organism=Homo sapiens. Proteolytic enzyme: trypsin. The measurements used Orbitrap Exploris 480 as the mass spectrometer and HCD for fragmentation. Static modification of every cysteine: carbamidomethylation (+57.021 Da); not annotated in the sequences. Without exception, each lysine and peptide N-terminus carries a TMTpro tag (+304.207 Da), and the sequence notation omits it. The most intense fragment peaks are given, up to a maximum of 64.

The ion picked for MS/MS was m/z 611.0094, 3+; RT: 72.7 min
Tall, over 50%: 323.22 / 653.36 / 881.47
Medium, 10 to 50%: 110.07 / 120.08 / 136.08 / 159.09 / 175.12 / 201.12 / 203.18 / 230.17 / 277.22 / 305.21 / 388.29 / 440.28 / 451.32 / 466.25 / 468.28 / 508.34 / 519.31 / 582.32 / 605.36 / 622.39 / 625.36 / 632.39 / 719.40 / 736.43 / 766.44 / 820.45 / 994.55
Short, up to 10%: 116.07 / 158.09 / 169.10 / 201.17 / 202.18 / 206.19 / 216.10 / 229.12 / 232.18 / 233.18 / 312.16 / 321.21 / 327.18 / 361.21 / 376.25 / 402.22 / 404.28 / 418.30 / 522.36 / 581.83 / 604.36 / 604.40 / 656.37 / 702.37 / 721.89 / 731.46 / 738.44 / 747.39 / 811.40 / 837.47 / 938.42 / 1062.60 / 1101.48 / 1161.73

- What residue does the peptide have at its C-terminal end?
  Lysine, symbol K.

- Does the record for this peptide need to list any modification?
  No, there is none to report.

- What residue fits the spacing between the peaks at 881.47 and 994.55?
  gap=113.08; residue=leucine or isoleucine (L/I); residue mass=113.08

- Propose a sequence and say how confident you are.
  YNALDLTNNGK
Assignment confidence: 0.99
Next best: none close

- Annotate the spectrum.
  881.47 [b5]; 653.36 [b3]; 582.32 [b2]; 508.34 [y2]; 451.32 [y1]; 305.21 [cleaved tag]; 136.08 [immonium Y]; 622.39 [y3]; 468.28 [b1]; 766.44 [b4]; 625.36 [y9 2+]; 820.45 [y5-NH3]; 736.43 [y4]; 201.12 [int. LD-CO]; 719.40 [y4-NH3]; 994.55 [b6]; 605.36 [y3-NH3]; 440.28 [a1]; 229.12 [int. LD]; 216.10 [int. TN]; 738.44 [a4]; 837.47 [y5]

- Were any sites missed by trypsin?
  No missed cleavages.